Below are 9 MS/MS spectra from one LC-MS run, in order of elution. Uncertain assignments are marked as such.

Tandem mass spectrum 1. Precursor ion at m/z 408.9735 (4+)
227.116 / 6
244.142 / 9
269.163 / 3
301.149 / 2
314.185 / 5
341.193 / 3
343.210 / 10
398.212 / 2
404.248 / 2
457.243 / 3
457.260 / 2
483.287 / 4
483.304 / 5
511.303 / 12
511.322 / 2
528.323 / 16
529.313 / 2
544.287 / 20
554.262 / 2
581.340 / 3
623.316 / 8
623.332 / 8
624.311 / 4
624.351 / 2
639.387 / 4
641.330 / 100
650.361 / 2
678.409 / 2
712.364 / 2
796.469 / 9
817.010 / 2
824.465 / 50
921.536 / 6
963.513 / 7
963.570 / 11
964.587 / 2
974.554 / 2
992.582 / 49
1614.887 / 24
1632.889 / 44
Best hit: SRVPAKGGAPAPSRGPQ - 90%
Elemental formula: C69H117N25O21 | Error: -12.6 ppm | Share of listed intensity explained: 77% | Bonds covered: 10 of 16
Labelled peaks:
227.116 b2-17
244.142 b2
301.149 y3
314.185 internal AKGG
341.193 internal PSR
343.210 b3
398.212 internal PSRG
457.260 y4
483.304 a5
511.303 b5
544.287 y5
623.332 y6-18
624.311 y6-17
639.387 b6
641.330 y6
678.409 b7-18
712.364 y7
824.465 b9
921.536 b10
974.554 b11-18
992.582 b11
1632.889 precursor

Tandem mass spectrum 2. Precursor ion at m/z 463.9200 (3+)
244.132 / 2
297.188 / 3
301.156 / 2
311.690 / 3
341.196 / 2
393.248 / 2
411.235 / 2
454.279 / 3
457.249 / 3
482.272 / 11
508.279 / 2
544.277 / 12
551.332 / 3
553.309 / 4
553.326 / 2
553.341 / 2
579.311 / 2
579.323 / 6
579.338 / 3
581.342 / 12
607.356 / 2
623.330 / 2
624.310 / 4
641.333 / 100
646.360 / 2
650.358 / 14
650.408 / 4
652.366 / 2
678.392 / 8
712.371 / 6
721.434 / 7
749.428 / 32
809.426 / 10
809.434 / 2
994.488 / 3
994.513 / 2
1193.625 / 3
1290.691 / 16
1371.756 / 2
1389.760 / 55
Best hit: VPAKGGAPAPSRGPQ - 99%
Elemental formula: C60H100N20O18 | Error: -10.3 ppm | Share of listed intensity explained: 83% | Bonds covered: 10 of 14
Labelled peaks:
244.132 y2
297.188 internal PAK
301.156 y3
341.196 internal PSR
411.235 internal PAKGG
457.249 y4
482.272 internal PAKGGA
544.277 y5
553.341 a7
581.342 b7
623.330 y6-18
624.310 y6-17
641.333 y6
678.392 b8
712.371 y7
721.434 a9
749.428 b9
809.426 y8
994.513 y11
1193.625 y13
1290.691 y14
1389.760 precursor

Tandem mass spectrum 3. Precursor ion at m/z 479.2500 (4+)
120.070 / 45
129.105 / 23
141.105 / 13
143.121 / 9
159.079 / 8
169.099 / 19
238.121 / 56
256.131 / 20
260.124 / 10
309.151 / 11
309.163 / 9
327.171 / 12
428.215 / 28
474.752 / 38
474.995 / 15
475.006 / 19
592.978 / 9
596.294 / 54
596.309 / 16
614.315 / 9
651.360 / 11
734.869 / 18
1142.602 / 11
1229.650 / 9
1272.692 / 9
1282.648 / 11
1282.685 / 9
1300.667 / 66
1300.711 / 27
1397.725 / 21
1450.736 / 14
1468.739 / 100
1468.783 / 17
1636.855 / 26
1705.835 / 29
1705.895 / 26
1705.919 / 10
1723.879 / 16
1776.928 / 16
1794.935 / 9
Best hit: GIKGDKADKASASAPAPASAT - 90%
Elemental formula: C80H136N24O30 | Error: -7.6 ppm | Share of listed intensity explained: 67% | Bonds covered: 8 of 20
Labelled peaks:
120.070 y1
141.105 b3-18^2
143.121 a2
159.079 internal AS
169.099 internal AP
238.121 internal SAP-18
256.131 internal SAP
260.124 y3-18
327.171 b7-17^2
428.215 y5-18
474.752 precursor-18^4
474.995 precursor-17^4
475.006 precursor-18^4 M+1
596.309 y7-18
614.315 y7
734.869 b16^2
1142.602 b12
1229.650 b13
1272.692 a14
1282.685 b14-18
1300.667 b14
1397.725 b15
1450.736 b16-18
1468.783 b16
1636.855 b18
1705.895 b19-18
1723.879 b19
1776.928 b20-18
1794.935 b20

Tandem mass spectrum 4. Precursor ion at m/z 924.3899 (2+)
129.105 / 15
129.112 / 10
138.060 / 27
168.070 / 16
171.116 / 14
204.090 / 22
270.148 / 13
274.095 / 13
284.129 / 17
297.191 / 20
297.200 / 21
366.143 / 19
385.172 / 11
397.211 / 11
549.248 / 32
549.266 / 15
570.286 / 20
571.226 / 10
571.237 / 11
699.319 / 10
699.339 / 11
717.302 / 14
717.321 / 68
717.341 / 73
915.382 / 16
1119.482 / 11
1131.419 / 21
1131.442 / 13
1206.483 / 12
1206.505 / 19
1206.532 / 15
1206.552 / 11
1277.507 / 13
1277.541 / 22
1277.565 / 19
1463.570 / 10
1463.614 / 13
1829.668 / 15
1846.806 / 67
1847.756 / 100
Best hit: TPADGEASGESEPAKGSEE - 90%
Elemental formula: C73H114N20O36 | Error: -2.8 ppm | Share of listed intensity explained: 46% | Bonds covered: 7 of 18
Labelled peaks:
171.116 a2
270.148 b3
284.129 internal PAD
297.191 internal PAK
385.172 b4
549.248 y5
570.286 internal PAKGSE
571.237 b6
699.339 y7-18
717.341 y7
1119.482 y11
1131.442 b12
1206.505 y12
1277.541 y13
1463.614 y15
1847.756 precursor

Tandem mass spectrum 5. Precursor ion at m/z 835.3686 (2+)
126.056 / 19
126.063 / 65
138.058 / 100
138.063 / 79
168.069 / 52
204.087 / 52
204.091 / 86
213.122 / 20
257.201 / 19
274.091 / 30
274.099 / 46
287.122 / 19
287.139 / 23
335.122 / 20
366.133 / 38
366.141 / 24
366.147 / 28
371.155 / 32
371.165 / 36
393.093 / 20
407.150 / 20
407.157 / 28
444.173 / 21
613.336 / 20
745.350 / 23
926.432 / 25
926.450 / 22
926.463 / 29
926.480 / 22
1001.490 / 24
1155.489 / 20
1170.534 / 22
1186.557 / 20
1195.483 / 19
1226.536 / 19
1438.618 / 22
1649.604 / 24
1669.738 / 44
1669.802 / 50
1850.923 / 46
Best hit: GEEGAAGGDPQEAKPQE - 60%
Labelled peaks:
444.173 b5
926.463 y8
1155.489 y11
1226.536 y12
1669.738 precursor

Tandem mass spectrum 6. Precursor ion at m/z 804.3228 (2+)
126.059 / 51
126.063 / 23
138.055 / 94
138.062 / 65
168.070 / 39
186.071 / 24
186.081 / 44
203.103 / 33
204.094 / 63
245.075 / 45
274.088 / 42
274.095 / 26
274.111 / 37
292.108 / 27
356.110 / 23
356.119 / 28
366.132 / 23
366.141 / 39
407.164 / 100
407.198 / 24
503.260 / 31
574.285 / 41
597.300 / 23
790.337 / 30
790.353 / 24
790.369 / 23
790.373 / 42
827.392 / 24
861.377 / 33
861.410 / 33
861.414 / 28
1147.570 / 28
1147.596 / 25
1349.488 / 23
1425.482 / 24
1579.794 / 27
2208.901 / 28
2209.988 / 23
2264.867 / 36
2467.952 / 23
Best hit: EEDEDEASEAEGARA - 90%
Elemental formula: C61H94N18O33 | Error: +5.0 ppm | Share of listed intensity explained: 11% | Bonds covered: 4 of 14
Labelled peaks:
356.110 b3-18
503.260 y5
574.285 y6
790.369 y8
861.410 y9

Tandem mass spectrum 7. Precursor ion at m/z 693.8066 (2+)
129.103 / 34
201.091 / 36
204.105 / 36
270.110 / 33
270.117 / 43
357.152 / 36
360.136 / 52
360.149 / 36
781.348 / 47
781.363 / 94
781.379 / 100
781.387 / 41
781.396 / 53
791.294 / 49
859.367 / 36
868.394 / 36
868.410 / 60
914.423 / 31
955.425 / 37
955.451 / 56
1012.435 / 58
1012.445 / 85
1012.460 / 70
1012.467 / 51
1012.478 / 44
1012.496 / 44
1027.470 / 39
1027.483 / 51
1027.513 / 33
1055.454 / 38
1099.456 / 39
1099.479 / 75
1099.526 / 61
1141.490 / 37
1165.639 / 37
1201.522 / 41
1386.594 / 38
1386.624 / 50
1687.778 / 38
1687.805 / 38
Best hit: [Acetyl]-ASSSGSSPRPAPDE - 99%
Elemental formula: C55H87N17O25 | Error: -5.2 ppm | Share of listed intensity explained: 30% | Bonds covered: 8 of 13
Labelled peaks:
201.091 b2
270.110 b3-18
357.152 b4-18
360.136 y3
781.387 y7
859.367 b9
868.410 y8
955.451 y9
1012.467 y10
1027.483 b11
1099.479 y11
1386.624 precursor

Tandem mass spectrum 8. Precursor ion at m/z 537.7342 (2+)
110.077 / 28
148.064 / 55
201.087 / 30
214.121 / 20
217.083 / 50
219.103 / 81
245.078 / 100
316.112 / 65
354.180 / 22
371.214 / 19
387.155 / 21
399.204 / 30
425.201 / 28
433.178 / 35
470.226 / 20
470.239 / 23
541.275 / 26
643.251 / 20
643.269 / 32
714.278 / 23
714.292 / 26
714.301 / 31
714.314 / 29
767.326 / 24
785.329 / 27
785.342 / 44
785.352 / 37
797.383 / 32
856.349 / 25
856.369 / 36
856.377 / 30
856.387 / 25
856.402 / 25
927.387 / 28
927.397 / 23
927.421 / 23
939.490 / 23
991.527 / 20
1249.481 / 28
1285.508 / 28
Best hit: DEAAGGAAAAAAE - 99%
Elemental formula: C42H67N13O20 | Error: -8.1 ppm | Share of listed intensity explained: 47% | Bonds covered: 8 of 12
Labelled peaks:
148.064 y1
201.087 y2-18
214.121 internal AAA
217.083 a2
219.103 y2
245.078 b2
316.112 b3
387.155 b4
643.269 b8
714.301 b9
767.326 b10-18
785.342 b10
856.377 b11
927.421 b12

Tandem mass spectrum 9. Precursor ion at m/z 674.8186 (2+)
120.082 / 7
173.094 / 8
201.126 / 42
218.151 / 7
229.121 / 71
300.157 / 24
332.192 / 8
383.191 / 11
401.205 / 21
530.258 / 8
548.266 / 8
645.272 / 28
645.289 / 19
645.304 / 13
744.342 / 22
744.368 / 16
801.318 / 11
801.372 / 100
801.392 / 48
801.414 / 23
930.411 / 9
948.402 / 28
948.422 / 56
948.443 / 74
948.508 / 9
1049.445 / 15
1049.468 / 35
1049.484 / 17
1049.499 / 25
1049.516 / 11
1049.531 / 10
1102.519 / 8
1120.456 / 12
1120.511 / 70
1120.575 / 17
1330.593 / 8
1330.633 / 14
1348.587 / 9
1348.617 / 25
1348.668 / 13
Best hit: unknown

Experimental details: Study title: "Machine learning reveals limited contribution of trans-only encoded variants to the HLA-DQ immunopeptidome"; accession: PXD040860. In terms of species, the sample is from Homo sapiens. Sample conditions: run type: fraction series; strain: IHW09090; material: HLA-homozygous B lymphoblastoid cells; medium: RPMI with 15% fetal bovine serum and sodium pyruvate; extract: HLA-DQ-bound peptides (SPVL3 antibody affinity eluate); fraction: RP-HPLC fraction 14. Prep note: protease digestion skipped. Instrument used: TripleTOF 5600.